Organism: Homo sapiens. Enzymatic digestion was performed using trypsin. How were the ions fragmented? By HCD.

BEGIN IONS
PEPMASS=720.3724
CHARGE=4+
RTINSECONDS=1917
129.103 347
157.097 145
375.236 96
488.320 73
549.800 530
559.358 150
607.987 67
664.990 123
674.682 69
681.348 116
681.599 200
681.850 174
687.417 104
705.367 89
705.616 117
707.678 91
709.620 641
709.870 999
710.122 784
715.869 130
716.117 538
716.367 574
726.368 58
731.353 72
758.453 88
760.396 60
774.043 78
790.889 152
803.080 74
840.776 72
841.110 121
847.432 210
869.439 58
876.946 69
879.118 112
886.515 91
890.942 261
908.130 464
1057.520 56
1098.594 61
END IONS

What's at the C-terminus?
Arginine [R].

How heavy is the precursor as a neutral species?
2877.460 Da, which is the difference m/z − 1.00728 multiplied by 4.

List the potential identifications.
(+43.01)-LSDLQKEAEKLESEHPDQAQAILSR (confidence 0.99)

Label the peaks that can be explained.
{"129.10": "a1", "157.10": "b1", "375.24": "y3", "488.32": "y4", "549.80": "y10^2", "559.36": "y5", "607.99": "y16^3", "664.99": "b17^3", "674.68": "y18^3", "681.35": "y24^4", "681.60": "y24^4+i", "681.85": "y24^4+2i", "687.42": "y6", "705.37": "b12-H2O^2", "707.68": "b18^3", "715.87": "parent-H2O^4", "716.12": "parent-NH3^4", "716.37": "parent-NH3^4+i", "726.37": "y13^2", "731.35": "b19^3", "758.45": "y7", "760.40": "y20^3", "774.04": "b20^3", "790.89": "y14^2", "803.08": "y21^3", "840.78": "y22^3", "841.11": "y22^3+i", "847.43": "y15^2", "879.12": "y23^3", "886.52": "y8", "890.94": "b15^2", "908.13": "y24^3", "1057.52": "b9", "1098.59": "y10"}